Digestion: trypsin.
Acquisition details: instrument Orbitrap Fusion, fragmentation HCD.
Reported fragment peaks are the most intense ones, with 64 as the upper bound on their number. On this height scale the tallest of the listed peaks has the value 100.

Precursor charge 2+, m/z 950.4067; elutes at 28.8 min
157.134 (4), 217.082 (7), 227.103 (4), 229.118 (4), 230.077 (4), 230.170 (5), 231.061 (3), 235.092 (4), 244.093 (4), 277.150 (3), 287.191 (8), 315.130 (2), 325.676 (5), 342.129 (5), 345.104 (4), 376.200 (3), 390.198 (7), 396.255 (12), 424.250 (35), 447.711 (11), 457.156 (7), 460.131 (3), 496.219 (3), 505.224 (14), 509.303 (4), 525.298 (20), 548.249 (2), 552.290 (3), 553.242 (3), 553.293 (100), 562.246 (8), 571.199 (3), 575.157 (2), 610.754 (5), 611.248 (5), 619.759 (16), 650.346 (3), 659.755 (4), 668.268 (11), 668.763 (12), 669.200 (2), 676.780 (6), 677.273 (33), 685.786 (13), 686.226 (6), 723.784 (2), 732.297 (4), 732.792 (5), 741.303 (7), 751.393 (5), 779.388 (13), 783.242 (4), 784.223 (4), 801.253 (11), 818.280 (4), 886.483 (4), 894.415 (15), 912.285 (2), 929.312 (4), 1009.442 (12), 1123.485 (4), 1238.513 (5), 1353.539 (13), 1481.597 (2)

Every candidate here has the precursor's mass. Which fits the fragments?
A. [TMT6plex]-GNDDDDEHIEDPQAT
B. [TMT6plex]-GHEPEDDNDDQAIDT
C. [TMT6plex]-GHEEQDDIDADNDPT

The answer is B. Matches (b and y ions) = 1 for A, 17 for B and 3 for C.

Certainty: confident, 99%
What each peak is:
  217.082 y2-H2O
  227.103 int. EP
  229.118 int. ID
  230.077 int. DN
  230.170 whole tag
  231.061 int. DD
  235.092 y2
  244.093 int. DQ
  287.191 b1
  315.130 int. DQA
  342.129 int. PED
  345.104 int. DDN
  396.255 a2
  424.250 b2
  457.156 int. PEDD
  460.131 int. DDND
  496.219 b7-H2O 2+
  505.224 b7 2+
  525.298 a3
  553.242 b8-H2O 2+
  553.293 b3
  562.246 b8 2+
  571.199 int. PEDDN
  610.754 b9-H2O 2+
  611.248 b9-NH3 2+
  619.759 b9 2+
  650.346 b4
  668.268 b10-H2O 2+
  668.763 b10-NH3 2+
  677.273 b10 2+
  686.226 int. PEDDND
  732.297 b11-H2O 2+
  732.792 b11-NH3 2+
  741.303 b11 2+
  751.393 a5
  779.388 b5
  894.415 b6
  1009.442 b7
  1123.485 b8
  1238.513 b9
  1353.539 b10
  1481.597 b11